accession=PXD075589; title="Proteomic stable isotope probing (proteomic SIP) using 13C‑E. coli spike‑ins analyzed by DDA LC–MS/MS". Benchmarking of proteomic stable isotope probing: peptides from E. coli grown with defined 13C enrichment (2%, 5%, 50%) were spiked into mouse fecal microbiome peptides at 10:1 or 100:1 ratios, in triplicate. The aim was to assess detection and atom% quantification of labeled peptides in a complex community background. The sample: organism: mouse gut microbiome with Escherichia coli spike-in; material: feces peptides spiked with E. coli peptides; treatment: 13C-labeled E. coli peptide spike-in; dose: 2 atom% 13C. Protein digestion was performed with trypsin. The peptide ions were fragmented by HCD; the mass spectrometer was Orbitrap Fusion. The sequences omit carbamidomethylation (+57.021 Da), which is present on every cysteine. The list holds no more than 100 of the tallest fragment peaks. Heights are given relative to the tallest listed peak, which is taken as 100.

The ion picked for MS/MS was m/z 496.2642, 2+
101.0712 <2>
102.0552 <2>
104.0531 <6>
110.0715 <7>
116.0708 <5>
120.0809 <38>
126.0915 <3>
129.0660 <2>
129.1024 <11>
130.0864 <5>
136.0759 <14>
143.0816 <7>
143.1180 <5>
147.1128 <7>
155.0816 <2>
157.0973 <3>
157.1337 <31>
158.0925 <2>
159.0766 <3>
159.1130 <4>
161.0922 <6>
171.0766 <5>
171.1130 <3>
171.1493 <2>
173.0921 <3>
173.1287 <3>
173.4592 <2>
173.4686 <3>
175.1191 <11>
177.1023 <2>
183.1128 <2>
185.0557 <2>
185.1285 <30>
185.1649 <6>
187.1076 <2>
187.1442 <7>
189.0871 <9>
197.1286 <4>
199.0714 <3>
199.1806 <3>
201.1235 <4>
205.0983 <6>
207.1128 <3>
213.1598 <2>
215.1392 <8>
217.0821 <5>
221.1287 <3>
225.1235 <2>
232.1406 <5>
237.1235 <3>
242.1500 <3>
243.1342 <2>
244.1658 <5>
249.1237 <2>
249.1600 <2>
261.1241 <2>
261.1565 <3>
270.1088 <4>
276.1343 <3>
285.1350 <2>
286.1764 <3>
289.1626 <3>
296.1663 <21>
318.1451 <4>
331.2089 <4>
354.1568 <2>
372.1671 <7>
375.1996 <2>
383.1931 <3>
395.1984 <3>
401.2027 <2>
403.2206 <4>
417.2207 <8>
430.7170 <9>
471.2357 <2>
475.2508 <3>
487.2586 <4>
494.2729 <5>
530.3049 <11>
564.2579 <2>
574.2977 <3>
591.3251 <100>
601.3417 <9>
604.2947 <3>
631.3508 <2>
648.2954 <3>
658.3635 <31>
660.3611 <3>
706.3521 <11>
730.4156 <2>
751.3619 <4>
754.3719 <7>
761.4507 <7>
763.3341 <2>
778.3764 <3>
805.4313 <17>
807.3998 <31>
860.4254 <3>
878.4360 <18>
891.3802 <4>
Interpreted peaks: 175.12 is y1 +R, 232.14 is y2 +G, 331.21 is y3 +V, 494.27 is y4 +Y, 591.33 is y5 +P, 296.17 is y5(2+), 706.35 is y6 +D, 807.40 is y7 +T, 878.44 is y8 +A, 185.13 is b2 +IA, 286.18 is b3 +T, 401.20 is b4 +D, 158.09 is y1-NH3, 574.30 is y5-NH3, 395.20 is y7-H2O(2+), 860.43 is y8-H2O, 430.72 is y8-H2O(2+), 383.19 is b4-H2O, 157.13 is a2, 487.26 is prec-H2O(2+), 129.10 is int(VG-CO), 155.08 is int(AT-H2O), 157.10 is int(VG), 173.09 is int(AT), 189.09 is int(TD-CO), 199.07 is int(TD-H2O), 217.08 is int(TD), 261.12 is int(PY), 136.08 is imm. Y
Call: IATDPYVGR (0.99)
Mods: none
Chemical formula: C44H70N12O14
Monoisotopic mass: 990.5134 Da
Share of listed intensity explained: 50%
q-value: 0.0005
Measured neutral mass: 990.514 Da